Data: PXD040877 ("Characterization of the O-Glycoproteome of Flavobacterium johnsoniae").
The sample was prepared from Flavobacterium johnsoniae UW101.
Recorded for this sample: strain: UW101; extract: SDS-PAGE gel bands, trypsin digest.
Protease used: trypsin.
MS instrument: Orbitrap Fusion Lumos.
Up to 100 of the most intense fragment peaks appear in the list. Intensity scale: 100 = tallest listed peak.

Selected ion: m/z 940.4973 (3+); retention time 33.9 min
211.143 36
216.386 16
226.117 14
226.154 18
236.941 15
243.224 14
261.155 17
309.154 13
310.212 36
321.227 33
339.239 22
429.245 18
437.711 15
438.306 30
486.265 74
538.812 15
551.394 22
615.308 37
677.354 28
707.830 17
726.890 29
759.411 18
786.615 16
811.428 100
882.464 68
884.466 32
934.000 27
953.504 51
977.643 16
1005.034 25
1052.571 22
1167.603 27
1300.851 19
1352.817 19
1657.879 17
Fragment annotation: 211.14 -> b4-NH3²⁺ | 226.12 -> int. GPA | 226.15 -> b2 | 261.16 -> y2 | 310.21 -> int. PLV | 321.23 -> b3-H2O | 339.24 -> b3 | 429.25 -> y4 | 438.31 -> b4 | 486.27 -> y5 | 551.39 -> b5 | 615.31 -> y6 | 677.35 -> b12²⁺ | 726.89 -> b13²⁺ | 811.43 -> y8 | 882.46 -> y9 | 884.47 -> b16²⁺ | 934.00 -> b17²⁺ | 953.50 -> y10 | 1005.03 -> b19²⁺ | 1052.57 -> y11 | 1167.60 -> y12
Proposed peptide: KPLVIGDKSYHDVTVDVAAPVEGPANK (prob. 99%)
Chemical formula: C126H203N33O40
Monoisotopic mass: 2818.4865 Da
Precursor error: -5.8 ppm
Share of listed intensity explained: 79%
Cleavages seen: 15 of 26
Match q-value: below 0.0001
Precursor neutral mass: 2818.470 Da
Order not fixed by the main ion series: K1-P2, G6-D12, T14-V15, P20-V21, P24-A25, N26-K27